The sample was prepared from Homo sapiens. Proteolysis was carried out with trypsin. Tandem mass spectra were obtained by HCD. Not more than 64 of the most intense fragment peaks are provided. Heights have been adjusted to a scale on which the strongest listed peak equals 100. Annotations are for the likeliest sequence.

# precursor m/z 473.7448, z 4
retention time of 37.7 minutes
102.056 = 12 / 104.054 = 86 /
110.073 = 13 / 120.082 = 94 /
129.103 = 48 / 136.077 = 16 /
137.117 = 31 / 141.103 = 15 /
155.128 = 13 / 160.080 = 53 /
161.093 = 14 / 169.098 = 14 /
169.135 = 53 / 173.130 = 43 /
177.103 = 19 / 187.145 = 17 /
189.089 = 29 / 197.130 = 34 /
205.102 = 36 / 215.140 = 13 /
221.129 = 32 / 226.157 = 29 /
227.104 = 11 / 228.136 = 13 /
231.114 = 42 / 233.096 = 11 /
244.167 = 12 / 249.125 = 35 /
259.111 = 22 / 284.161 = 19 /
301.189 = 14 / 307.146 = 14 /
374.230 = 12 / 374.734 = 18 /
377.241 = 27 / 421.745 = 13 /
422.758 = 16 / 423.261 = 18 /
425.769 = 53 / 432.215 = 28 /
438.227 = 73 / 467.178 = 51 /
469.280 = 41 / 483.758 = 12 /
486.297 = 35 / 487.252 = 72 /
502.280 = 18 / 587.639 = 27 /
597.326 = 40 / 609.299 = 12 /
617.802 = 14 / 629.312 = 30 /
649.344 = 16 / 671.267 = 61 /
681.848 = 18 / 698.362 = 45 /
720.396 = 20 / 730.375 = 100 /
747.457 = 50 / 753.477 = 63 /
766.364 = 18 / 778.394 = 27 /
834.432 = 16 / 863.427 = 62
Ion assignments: 244.17 -> y2 +PK, 301.19 -> y3 +G, 469.28 -> y5 +PA, 629.31 -> y6 +C(cam), 766.36 -> y7 +H, 863.43 -> y8 +P, 432.22 -> y8^2+, 617.80 -> y11^2+ +EEL, 681.85 -> y12^2+ +K, 730.38 -> y13^2+ +P, 487.25 -> y13^3+, 587.64 -> y16^3+ +TSI, 233.10 -> b2 +MT, 129.10 -> y1-H2O, 226.16 -> y2-H2O, 284.16 -> y3-NH3, 205.10 -> a2, 597.33 -> internal PKEEL, 102.06 -> imm. E, 104.05 -> imm. M, 110.07 -> imm. H
Candidate peptides: {"MTSIPKEELPHC(cam)PAGPK": 0.99}
Mods: carbamidomethylation on C12 | Calculated monoisotopic mass: 1890.9332 Da | Matched intensity: 36% | Order not shown by the fragments: S3-I4, E7-L9, P13-A14, P16-K17